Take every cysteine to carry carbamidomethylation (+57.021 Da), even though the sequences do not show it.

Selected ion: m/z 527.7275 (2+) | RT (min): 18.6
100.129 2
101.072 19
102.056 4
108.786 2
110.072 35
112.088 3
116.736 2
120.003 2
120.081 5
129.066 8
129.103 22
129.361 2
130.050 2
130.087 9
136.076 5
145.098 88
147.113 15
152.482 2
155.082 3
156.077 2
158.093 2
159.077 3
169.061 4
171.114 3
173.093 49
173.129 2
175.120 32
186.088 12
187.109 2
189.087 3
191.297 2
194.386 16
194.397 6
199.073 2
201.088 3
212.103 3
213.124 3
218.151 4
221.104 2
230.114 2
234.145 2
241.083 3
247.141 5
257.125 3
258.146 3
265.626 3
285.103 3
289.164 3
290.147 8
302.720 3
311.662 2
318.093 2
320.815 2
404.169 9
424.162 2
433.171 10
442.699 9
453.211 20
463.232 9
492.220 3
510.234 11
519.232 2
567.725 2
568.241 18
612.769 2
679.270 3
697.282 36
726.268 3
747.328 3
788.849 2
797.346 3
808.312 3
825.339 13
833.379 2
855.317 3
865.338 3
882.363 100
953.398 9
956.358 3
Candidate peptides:
1) TAGQEDYDR (firm)
Mods: none; Theoretical neutral mass: 1053.4363 Da; Backbone bonds with an ion: 8 of 8; Precursor neutral mass: 1053.440 Da
Explained peaks:
imm Q	101.07
imm E	102.06
imm R-NH3	112.09
internal AG	129.07
imm Y	136.08
a2	145.10
b2-H2O	155.08
y1-NH3	158.09
b2	173.09
y1	175.12
internal GQ	186.09
b3-H2O	212.10
b3	230.11
internal AGQ	257.13
y2	290.15
y6-H2O++	404.17
y7-NH3++	433.17
y3	453.21
y4	568.24
y5-H2O	679.27
y5	697.28
y6-NH3	808.31
y6	825.34
y7-NH3	865.34
y7	882.36
y8	953.40

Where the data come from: Sample source (organism): Homo sapiens. The sample: material: saliva; clinical group: healthy; fraction: 8. Precursors were fragmented using HCD.